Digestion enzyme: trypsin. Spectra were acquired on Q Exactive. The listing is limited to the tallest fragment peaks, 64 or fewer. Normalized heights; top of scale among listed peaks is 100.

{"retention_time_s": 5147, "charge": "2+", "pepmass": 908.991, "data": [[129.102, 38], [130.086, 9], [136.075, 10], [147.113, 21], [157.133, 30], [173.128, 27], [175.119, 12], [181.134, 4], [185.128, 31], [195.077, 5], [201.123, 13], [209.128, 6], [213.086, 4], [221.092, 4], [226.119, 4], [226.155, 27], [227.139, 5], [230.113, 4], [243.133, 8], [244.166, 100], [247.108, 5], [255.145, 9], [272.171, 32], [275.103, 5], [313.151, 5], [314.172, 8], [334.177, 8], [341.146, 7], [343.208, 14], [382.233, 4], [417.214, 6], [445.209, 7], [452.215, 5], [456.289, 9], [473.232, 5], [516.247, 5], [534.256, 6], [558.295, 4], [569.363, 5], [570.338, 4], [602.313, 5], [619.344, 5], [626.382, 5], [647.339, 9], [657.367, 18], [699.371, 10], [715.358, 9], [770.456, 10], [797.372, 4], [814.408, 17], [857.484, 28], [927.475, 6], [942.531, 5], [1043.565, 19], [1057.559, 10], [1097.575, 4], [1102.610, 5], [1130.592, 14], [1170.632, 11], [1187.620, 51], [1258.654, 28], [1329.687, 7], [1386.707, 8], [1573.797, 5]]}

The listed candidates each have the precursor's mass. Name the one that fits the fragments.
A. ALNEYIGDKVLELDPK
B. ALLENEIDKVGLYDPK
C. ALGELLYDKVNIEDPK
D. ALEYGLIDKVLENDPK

D
b and y ions with a match: 4 for A, 4 for B, 8 for C and 13 for D.

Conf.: 0.99
Fragment assignments: 244.166: y2, 129.102: y1-H2O, 185.128: b2, 157.133: a2, 226.155: y2-H2O, 147.113: y1, 1170.632: y10, 1057.559: y9, 136.075: Y immonium, 715.358: y6, 647.339: b6, 130.086: y1-NH3, 314.172: b3, 334.177: internal YGL, 534.256: b5, 473.232: y4, 1102.610: b10, 942.531: y8, 227.139: y2-NH3, 516.247: b5-H2O, 1573.797: b14, 619.344: a6